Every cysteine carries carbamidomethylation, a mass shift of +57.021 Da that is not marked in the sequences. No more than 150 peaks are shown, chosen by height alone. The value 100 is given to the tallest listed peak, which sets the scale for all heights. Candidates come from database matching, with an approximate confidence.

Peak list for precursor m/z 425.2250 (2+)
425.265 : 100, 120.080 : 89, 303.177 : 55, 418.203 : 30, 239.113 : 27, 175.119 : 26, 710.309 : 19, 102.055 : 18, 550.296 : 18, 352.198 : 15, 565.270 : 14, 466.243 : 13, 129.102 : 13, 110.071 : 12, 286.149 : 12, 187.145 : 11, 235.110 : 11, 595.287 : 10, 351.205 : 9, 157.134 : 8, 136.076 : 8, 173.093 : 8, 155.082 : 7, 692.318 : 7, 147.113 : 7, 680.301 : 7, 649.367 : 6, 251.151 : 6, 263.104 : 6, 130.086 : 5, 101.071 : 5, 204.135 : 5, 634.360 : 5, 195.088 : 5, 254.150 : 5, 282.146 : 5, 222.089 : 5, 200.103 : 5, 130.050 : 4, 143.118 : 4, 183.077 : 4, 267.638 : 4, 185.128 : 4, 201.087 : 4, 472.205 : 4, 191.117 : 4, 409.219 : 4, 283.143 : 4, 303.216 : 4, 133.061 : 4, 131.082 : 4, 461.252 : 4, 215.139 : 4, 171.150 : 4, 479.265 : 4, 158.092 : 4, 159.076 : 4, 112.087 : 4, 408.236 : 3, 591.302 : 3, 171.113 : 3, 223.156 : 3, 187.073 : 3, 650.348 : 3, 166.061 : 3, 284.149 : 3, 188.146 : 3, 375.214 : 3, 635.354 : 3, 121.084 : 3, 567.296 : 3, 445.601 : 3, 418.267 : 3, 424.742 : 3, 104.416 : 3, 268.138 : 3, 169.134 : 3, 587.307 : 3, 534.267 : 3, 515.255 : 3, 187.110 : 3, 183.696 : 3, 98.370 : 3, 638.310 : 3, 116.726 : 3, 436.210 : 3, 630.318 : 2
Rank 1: EAVAQFGK
ID confidence: fairly high, 95%
Mods: none
Chemical formula: C38H60N10O12
Precursor error: -4.4 ppm
Backbone bonds with an ion: 6 of 7
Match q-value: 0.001
Protein match: Nuclear autoantigenic sperm protein (Nasp, A0A8C2QDE0)
Organism: Cricetulus griseus
Precursor neutral mass: 848.435 Da
Order not shown by the fragments: E1-A2
Matched peaks:
  147.113 y1+
  204.135 y2+
  351.205 y3+
  479.265 y4+
  550.296 y5+
  649.367 y6+
  201.087 b2+
  129.102 y1-H2O+
  130.086 y1-NH3+
  187.110 y2-NH3+
  461.252 y4-H2O+
  183.077 b2-H2O+
  282.146 b3-H2O+
  102.055 a1+
  173.093 a2+
  101.071 imm Q
  120.080 imm F
  121.084 imm F isotope

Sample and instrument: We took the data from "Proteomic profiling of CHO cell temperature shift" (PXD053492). The sample under study is from Cricetulus griseus. Conditions of this sample: strain: CHO-K1 (monoclonal antibody producing); material: cells; medium: SFM-II; treatment: temperature shift to 31 °C. Proteins were subjected to digestion with trypsin. The spectra come from Orbitrap Eclipse, and fragmentation was by HCD.